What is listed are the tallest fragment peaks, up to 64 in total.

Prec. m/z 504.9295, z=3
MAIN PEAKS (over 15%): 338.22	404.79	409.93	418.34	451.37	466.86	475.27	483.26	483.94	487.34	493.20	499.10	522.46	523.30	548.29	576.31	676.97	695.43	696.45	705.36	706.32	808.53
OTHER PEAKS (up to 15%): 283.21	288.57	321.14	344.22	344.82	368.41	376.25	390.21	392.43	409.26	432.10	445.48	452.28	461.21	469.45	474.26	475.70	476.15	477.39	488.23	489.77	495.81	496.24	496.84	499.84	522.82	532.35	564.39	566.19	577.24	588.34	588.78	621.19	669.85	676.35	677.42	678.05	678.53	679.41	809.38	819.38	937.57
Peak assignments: 338.22 is y2+, 475.27 is y3+, 576.31 is y4+, 588.34 is b7++, 669.85 is b8++, 321.14 is y2-NH3+, 695.43 is b3-H2O+, 548.29 is a2+, 288.57 is y4++ or b2++, 469.45 is y7++ or b5++, 937.57 is b5+ or y7+, 499.10 is precursor-H2O+++, 577.24 is y4+ isotope
Assignment: [TMTpro]-RDHHSTHYR
Confidence: 80%
Other candidates: nothing close
Observed mass: 1511.767 Da

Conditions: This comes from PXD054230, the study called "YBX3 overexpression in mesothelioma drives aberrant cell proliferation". Organism(s): Homo sapiens. The proteins underwent trypsin digestion. Mass spectrometer: Orbitrap Fusion Lumos. Fragmentation method: CID. The fragment scans are low resolution (about ±0.5 m/z).